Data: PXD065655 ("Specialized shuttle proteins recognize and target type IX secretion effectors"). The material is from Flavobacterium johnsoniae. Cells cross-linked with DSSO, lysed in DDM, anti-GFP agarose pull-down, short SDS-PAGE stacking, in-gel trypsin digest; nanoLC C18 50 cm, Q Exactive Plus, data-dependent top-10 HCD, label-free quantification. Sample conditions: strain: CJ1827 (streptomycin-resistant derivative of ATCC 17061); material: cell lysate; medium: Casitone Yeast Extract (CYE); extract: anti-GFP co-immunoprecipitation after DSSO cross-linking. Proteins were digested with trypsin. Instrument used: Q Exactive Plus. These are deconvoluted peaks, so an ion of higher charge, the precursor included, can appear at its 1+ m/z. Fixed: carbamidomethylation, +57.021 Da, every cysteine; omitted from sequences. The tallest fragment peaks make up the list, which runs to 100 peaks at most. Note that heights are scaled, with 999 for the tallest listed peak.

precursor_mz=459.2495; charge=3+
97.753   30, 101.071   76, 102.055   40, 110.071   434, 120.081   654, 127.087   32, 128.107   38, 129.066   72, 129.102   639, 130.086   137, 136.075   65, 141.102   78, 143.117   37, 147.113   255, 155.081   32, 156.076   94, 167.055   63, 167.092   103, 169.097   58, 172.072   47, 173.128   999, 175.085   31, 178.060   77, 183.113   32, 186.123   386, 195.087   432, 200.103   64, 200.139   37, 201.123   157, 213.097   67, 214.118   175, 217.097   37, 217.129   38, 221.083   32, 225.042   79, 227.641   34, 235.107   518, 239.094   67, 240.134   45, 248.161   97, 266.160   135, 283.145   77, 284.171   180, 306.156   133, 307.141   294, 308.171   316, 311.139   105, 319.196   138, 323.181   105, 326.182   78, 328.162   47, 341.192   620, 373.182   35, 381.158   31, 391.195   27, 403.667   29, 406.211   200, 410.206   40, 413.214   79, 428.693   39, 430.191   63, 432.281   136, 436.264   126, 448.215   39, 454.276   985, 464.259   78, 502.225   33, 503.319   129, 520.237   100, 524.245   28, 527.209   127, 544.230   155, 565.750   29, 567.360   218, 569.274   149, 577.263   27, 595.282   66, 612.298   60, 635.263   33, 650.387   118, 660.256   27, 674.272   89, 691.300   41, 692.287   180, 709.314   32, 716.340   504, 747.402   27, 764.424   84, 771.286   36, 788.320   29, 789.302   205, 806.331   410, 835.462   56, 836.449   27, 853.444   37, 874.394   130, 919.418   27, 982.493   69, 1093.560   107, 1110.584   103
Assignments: y1 +K (147.113); y2 +T (248.161); y3 +A (319.196); y4 +L (432.281); y5 +A (503.319); y6 +F (650.387); y7 +N (764.424); y8 +A (835.462); b2 +NV (214.118); b5 +AGA (413.214); y1-H2O (129.102); y1-NH3 (130.086); y7-NH3 (747.402); b6-NH3 (524.245); b7-NH3 (595.282); a2 (186.123); Imm-Q (101.071); Imm-F (120.081)
Potential peptides:
* NVAGAQANFALATK: secure
Chemical formula: C60H98N18O19; Calculated mass: 1374.7256 Da; Mass error: +0.8 ppm; Matched intensity: 23%; Bond coverage: 10 of 13; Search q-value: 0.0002; Observed mass: 1374.727 Da